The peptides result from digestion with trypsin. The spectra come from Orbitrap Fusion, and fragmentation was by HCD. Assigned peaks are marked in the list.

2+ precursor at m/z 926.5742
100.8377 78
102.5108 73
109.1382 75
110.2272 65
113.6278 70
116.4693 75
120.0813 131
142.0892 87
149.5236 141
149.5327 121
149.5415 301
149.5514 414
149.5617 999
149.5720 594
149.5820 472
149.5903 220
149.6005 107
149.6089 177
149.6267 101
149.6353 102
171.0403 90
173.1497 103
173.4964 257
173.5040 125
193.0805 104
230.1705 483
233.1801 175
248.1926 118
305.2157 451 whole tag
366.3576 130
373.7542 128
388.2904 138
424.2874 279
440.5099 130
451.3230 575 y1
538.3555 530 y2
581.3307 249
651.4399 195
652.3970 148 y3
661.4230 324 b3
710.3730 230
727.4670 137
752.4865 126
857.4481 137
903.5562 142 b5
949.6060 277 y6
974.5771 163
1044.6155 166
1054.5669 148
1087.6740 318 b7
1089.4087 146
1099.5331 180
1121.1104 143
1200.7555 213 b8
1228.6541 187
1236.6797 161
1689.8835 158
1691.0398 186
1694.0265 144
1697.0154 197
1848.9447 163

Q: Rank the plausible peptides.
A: LK(tmtpro)DLEALLNSK(tmtpro), confident, 99%